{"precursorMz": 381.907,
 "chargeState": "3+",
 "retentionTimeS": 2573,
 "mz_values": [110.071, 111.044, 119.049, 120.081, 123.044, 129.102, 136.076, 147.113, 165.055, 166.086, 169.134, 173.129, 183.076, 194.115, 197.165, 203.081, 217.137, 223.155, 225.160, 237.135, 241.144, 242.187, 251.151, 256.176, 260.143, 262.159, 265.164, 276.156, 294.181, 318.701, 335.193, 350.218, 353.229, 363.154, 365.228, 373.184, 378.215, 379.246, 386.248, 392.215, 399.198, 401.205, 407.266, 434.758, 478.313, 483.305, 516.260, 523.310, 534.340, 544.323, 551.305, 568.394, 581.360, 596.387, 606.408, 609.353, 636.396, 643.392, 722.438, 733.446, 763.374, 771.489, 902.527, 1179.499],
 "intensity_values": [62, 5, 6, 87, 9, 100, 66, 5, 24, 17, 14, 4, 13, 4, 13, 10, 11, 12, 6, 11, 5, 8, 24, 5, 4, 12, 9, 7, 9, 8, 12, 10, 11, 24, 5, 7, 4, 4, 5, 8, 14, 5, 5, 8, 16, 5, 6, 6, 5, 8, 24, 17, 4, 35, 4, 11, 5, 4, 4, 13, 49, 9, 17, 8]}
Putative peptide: KLMKVHLKF (confidence 99%)
Monoisotopic mass: 1142.6998 Da
Backbone bonds with an ion: 7 of 8
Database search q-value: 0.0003
Observed mass: 1142.699 Da
Residues the ladder does not order: K1-L2
Marked peaks:
imm(F) 120.081
imm(H) 110.071
y7 902.527
y1 166.086
internal-KVHL 478.313
internal-VHL 350.218
y2 294.181
y6 771.489
b2 242.187
y4 544.323
b2-NH3 225.160
y6²⁺ 386.248
y3 407.266
internal-KVH 365.228
internal-HLK 379.246
y5 643.392

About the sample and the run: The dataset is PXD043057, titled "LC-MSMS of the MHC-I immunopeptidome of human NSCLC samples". The biological material was derived from Homo sapiens. The sample: material: lung tumor tissue; clinical group: non-small cell lung carcinoma; extract: MHC class I immunoprecipitation (W6/32), eluted peptides. No protease was added before measurement. Instrument of acquisition: orbitrap.